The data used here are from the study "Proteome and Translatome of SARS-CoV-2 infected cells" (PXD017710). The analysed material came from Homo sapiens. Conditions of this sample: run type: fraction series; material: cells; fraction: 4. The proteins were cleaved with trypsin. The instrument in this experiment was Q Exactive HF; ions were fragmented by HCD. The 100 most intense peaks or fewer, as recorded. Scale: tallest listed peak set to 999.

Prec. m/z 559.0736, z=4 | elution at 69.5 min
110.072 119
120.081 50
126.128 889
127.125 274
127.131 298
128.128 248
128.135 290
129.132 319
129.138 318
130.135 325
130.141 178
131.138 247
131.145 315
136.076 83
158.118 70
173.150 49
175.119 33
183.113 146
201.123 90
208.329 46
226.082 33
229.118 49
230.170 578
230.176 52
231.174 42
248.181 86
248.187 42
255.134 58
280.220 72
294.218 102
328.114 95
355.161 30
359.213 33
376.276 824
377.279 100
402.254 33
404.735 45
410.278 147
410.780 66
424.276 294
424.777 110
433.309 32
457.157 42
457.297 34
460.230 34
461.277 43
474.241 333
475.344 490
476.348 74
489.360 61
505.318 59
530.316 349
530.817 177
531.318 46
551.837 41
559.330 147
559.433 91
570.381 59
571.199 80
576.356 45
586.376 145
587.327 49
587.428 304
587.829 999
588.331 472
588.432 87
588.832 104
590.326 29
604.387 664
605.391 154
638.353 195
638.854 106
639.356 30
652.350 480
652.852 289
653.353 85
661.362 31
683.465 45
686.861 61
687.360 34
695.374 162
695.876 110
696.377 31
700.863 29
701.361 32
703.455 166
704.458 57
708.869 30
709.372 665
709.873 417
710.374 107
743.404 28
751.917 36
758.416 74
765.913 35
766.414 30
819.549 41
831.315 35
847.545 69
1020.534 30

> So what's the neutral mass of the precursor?
The neutral mass is 2232.265 Da, from (m/z − 1.00728) × 4.

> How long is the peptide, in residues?
It contains 13 residues.

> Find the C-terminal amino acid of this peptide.
The residue is lysine (K).

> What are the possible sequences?
[TMT6plex]-K[TMT6plex]PYPDDENLVEVK[TMT6plex]
Estimated confidence: firm, 99%

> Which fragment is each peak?
y1 +K[TMT6plex] = 376.276, y2 +V = 475.344, y3 +E = 604.387, y4 +V = 703.455, b1 +[TMT6plex]-K[TMT6plex] = 587.428, b1++ = 294.218, b3 +PY = 847.545, b3++ = 424.276, b5++ +PD = 530.316, b6++ +D = 587.829, b7++ +E = 652.350, b8++ +N = 709.372, b9++ +L = 765.913, y3-H2O = 586.376, b8-NH3++ = 700.863, a3 = 819.549, VE-CO internal = 201.123, VE internal = 229.118, PDD internal = 328.114, PDDE internal = 457.157, PDDEN internal = 571.199, imm Y = 136.076, intact tag = 230.170, tag reporter = 126.128, tag reporter = 127.125, tag reporter = 127.131, tag reporter = 128.128, tag reporter = 128.135, tag reporter = 129.132, tag reporter = 129.138, tag reporter = 130.135, tag reporter = 130.141, tag reporter = 131.138, tag reporter = 131.145, intact tag 13C = 231.174, y1 13C = 377.279, b3++ 13C = 424.777, y2 13C = 476.348, b5++ 13C = 530.817, b5++ 13C2 = 531.318, b6++ 13C = 588.331, b1 13C = 588.432, b6++ 13C2 = 588.832, y3 13C = 605.391, b7++ 13C = 652.852, b7++ 13C2 = 653.353, b8-NH3++ 13C = 701.361, y4 13C = 704.458, b8++ 13C = 709.873, b8++ 13C2 = 710.374, b9++ 13C = 766.414